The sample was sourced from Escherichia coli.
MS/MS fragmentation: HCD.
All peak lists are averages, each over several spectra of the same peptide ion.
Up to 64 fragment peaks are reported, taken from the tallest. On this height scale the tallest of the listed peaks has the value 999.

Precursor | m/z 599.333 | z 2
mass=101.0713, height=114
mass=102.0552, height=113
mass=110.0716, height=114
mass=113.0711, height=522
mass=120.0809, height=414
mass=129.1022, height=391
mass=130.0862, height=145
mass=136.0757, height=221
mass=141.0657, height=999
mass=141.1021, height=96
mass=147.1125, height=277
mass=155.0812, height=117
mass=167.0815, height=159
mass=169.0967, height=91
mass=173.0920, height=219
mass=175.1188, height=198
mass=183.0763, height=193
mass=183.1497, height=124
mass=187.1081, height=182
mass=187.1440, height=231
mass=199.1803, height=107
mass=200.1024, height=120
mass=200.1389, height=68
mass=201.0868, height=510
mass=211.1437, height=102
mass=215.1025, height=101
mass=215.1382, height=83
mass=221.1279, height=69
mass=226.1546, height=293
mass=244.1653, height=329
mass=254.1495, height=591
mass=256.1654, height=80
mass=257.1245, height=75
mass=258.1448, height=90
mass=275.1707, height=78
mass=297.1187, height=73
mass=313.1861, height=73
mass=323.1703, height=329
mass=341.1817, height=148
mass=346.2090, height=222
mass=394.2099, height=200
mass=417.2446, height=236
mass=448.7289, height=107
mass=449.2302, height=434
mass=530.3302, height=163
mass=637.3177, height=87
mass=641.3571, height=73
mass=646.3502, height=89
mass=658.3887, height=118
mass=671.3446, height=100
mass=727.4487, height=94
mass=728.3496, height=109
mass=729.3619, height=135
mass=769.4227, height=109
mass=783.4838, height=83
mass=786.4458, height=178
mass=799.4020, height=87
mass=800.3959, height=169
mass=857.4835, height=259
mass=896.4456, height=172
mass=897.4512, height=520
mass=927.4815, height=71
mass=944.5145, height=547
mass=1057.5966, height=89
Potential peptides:
1. [Carbamyl]-PLSAQQLAAQK (confidence 99%)
Modifications: carbamylation on the N-terminus | Elemental formula: C51H88N16O17 | Protein match: Uncharacterized HTH-type transcriptional regulator YieP (yieP, P31475)
Fragment annotation: imm. Q = 101.0713, a1 = 113.0711, y1-H2O = 129.1022, y1-NH3 = 130.0862, b1 = 141.0657, y1 = 147.1125, internal AQ = 200.1024, a2 = 226.1546, b2 = 254.1495, internal LAA = 256.1654, internal QQ = 257.1245, y2-NH3 = 258.1448, y2 = 275.1707, a3 = 313.1861, b3-H2O = 323.1703, b3 = 341.1817, y3 = 346.2090, b4-H2O = 394.2099, y4 = 417.2446, y5 = 530.3302, y6-NH3 = 641.3571, y6 = 658.3887, y7-NH3 = 769.4227, y7 = 786.4458, y8 = 857.4835, y9-NH3 = 927.4815, y9 = 944.5145, y10 = 1057.5966